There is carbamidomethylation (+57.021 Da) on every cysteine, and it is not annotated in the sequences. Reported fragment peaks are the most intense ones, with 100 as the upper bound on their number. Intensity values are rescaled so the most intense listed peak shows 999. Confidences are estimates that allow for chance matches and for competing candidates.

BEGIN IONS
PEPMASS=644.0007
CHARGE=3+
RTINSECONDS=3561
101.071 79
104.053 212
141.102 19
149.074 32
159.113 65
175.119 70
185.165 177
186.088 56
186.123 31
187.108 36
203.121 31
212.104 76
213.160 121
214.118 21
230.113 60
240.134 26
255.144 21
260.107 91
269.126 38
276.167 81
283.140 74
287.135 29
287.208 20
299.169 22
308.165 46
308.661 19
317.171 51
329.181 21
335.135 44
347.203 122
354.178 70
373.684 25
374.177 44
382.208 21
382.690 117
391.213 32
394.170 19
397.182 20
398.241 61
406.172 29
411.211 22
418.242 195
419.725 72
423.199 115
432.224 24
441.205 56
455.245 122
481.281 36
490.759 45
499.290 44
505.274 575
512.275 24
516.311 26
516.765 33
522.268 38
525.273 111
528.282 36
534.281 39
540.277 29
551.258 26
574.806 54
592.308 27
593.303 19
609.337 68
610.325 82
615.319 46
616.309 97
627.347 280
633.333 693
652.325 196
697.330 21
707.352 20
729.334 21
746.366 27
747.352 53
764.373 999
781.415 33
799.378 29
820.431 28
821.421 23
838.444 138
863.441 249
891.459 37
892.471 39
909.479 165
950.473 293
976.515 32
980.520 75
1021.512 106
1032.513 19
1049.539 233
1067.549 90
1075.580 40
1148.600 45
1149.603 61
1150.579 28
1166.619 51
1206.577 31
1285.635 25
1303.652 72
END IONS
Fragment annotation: 175.12: y1 +R | 276.17: y2 +T | 347.20: y3 +A | 418.24: y4 +A | 505.27: y5 +S | 633.33: y6 +Q | 317.17: y6++ | 764.37: y7 +M | 382.69: y7++ | 863.44: y8 +V | 432.22: y8++ | 950.47: y9 +S | 1021.51: y10 +A | 1303.65: y14 | 652.33: y14++ | 213.16: b2 +VL | 398.24: b4 +GQ | 499.29: b5 +T | 627.35: b6 +Q | 781.42: b8 +PG | 838.44: b9 +G | 909.48: b10 +A | 980.52: b11 +A | 1067.55: b12 +S | 1166.62: b13 +V | 615.32: y6-H2O | 616.31: y6-NH3 | 308.17: y6-H2O++ | 746.37: y7-H2O | 747.35: y7-NH3 | 373.68: y7-H2O++ | 374.18: y7-NH3++ | 1285.64: y14-H2O | 707.35: y15-H2O++ | 481.28: b5-H2O | 609.34: b6-H2O | 610.33: b6-NH3 | 820.43: b9-H2O | 821.42: b9-NH3 | 1049.54: b12-H2O | 1148.60: b13-H2O | 185.17: a2 | 159.11: int SV-CO | 186.09: int GQ | 187.11: int SV | 212.10: int PGG | 230.11: int QT | 260.11: int MQ | 269.13: int GQT-H2O | 283.14: int QPG | 287.14: int GQT | 329.18: int AASV | 354.18: int PGGAA | 101.07: imm Q | 104.05: imm M | 1149.60: b13-H2O M+1
Suggested sequence: VLGQTQPGGAASVMQSAATR
Est. probability: 99%
PTMs: none; Theoretical neutral mass: 1928.9738 Da; Share of listed intensity explained: 81%; Backbone bonds with an ion: 16 of 19; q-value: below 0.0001; Observed mass: 1928.980 Da; Order taken from the database: V1-L2, G3-Q4, P7-G8

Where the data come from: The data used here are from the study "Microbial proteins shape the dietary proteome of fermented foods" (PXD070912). Experimental condition: material: tempeh; extract: SDS lysate, S-Trap tryptic peptides. The peptides result from digestion with trypsin. Instrument: Orbitrap Exploris 480 (fragmentation by HCD).